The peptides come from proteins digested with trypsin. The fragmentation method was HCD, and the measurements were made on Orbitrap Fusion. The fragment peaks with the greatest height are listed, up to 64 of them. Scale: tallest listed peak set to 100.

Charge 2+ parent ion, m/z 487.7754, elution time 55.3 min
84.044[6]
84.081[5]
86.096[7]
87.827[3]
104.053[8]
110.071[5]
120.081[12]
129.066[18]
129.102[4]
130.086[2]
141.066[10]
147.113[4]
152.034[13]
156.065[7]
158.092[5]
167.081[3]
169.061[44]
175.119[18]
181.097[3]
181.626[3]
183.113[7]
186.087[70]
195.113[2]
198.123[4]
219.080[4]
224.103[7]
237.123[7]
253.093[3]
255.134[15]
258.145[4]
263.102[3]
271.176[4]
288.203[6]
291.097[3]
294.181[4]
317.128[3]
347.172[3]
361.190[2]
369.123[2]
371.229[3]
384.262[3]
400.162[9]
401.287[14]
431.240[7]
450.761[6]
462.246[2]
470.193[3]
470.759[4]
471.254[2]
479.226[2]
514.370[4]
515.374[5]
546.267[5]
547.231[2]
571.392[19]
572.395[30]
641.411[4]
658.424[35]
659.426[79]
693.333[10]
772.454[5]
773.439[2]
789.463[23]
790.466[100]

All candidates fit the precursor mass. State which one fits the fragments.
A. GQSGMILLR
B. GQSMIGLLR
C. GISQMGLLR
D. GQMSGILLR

D; GQMSGILLR. Looking at matched b and y ions, we get 6 for A, 6 for B, 4 for C and 9 for D.

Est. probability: 99%
Annotation:
* 84.044 = Q-NH3 immonium
* 86.096 = L/I immonium
* 104.053 = M immonium
* 158.092 = a2+
* 169.061 = b2-NH3+
* 175.119 = y1+
* 186.087 = b2+
* 258.145 = internal-SGI
* 271.176 = y2-NH3+
* 288.203 = y2+
* 317.128 = b3+
* 371.229 = internal-SGIL
* 384.262 = y3-NH3+
* 401.287 = y3+
* 514.370 = y4+
* 571.392 = y5+
* 658.424 = y6+
* 789.463 = y7+